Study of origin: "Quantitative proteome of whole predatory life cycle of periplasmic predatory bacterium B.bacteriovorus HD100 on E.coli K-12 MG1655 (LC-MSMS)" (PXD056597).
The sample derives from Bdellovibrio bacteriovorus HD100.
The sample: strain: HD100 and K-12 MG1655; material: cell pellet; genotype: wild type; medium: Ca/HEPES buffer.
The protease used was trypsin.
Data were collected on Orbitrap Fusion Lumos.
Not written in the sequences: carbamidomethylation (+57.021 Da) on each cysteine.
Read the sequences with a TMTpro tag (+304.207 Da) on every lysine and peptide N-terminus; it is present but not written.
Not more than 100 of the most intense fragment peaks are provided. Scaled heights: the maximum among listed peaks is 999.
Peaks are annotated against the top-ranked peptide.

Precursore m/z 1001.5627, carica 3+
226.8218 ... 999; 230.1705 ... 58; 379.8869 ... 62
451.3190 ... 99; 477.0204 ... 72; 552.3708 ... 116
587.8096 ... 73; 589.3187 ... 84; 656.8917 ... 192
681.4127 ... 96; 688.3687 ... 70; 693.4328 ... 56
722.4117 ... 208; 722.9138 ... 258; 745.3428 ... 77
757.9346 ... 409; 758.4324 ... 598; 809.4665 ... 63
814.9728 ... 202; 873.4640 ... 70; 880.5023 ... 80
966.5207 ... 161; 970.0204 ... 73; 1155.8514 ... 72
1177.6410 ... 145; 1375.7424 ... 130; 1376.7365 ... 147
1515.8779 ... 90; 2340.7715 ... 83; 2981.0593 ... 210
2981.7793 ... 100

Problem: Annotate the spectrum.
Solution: 451.3190: y_1 | 552.3708: y_2 | 681.4127: y_3 | 809.4665: y_4 | 880.5023: y_5 | 1177.6410: y_8 | 589.3187: y_8^2+ | 1375.7424: y_10 | 688.3687: y_10^2+ | 656.8917: b_6^2+ | 722.4117: b_7^2+ | 757.9346: b_8^2+ | 722.9138: b_7^2+ iso1 | 758.4324: b_8^2+ iso1 | 1376.7365: y_10 iso1

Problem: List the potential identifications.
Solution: TKLEMTMALPTPEAAQETK (0.99)

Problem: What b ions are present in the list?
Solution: b6, b7 and b8.

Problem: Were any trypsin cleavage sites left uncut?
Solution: The chain stayed uncut after K2, which makes 1.

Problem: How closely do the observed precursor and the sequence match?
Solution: The theoretical value, m/z 1001.5623, yields a relative error of +0.4 ppm.

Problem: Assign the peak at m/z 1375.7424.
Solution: Ion: y_10. m/z: 1375.7424. Corresponds to the last 10 residues (PTPEAAQETK), charge 1+.